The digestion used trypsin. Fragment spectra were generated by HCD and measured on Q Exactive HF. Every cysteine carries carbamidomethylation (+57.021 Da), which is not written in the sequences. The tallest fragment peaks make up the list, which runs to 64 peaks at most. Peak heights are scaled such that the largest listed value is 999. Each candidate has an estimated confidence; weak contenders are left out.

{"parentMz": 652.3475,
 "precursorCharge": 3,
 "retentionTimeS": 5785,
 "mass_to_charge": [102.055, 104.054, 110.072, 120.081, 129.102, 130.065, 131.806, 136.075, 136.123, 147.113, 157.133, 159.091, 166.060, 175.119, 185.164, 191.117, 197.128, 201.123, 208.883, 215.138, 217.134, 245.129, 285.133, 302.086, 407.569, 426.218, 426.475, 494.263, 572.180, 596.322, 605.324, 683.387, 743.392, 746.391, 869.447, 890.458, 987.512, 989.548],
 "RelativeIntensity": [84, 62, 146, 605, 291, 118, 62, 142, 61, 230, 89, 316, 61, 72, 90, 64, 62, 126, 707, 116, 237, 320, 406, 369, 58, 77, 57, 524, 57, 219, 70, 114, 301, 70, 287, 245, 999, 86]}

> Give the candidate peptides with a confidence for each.
FHTLALEGVPFFGLHNR - very strong, 99%

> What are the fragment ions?
  102.055 immonium E
  110.072 immonium H
  120.081 immonium F
  175.119 y1
  197.128 internal-VP
  215.138 internal-TL
  217.134 internal-PF-CO
  245.129 internal-PF
  285.133 b2
  426.218 y3
  494.263 y8++
  596.322 y5
  683.387 b6
  743.392 y6
  869.447 b8
  890.458 y7
  987.512 y8

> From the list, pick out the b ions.
b2, b6 and b8.

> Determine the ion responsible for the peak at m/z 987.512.
The identity of the m/z 987.512 peak is y8: the last 8 residues (PFFGLHNR), charge 1+.

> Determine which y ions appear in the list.
y1, y3, y5, y6, y7 and y8.

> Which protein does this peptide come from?
AFG1-like ATPase family protein (At4g28070, A0A654FTH3), residues 357 to 373; number of other genes with the same peptide: 2.